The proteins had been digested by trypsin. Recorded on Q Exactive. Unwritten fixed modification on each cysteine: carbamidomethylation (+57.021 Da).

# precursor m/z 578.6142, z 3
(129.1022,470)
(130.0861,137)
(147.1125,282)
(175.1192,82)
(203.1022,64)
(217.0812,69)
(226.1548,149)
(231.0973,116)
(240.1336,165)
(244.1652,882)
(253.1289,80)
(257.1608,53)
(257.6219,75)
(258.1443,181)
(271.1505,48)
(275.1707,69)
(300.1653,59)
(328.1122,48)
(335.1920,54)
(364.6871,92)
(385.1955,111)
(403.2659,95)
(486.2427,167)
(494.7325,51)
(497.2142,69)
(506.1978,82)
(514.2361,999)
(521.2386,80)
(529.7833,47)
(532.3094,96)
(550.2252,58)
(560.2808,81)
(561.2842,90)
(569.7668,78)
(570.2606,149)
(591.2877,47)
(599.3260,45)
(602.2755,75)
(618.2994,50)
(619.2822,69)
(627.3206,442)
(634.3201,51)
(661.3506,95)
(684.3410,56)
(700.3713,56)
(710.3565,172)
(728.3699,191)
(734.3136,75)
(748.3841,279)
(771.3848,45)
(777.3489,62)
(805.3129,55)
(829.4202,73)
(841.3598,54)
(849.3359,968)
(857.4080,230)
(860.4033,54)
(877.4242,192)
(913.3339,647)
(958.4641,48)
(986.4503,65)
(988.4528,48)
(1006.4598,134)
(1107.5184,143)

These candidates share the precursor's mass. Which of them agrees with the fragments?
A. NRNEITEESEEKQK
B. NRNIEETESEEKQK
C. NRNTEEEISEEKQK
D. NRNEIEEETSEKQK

Final answer: A, NRNEITEESEEKQK. Count the b and y ions that match: 18 for A, 13 for B, 11 for C and 10 for D.

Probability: 0.99
Assignments: 147.1125 y1; 275.1707 y2; 403.2659 y3; 532.3094 y4; 661.3506 y5; 748.3841 y6; 877.4242 y7; 1006.4598 y8; 1107.5184 y9; 271.1505 b2; 385.1955 b3; 514.2361 b4; 257.6219 b4 2+; 627.3206 b5; 728.3699 b6; 364.6871 b6 2+; 857.4080 b7; 986.4503 b8; 129.1022 y1-H2O; 130.0861 y1-NH3; 257.1608 y2-H2O; 258.1443 y2-NH3; 860.4033 y7-NH3; 988.4528 y8-H2O; 494.7325 y8-H2O 2+; 497.2142 b4-NH3; 710.3565 b6-H2O; 486.2427 a4; 599.3260 a5; 700.3713 a6; 829.4202 a7; 958.4641 a8; 203.1022 int(TE-CO); 217.0812 int(ES); 231.0973 int(TE)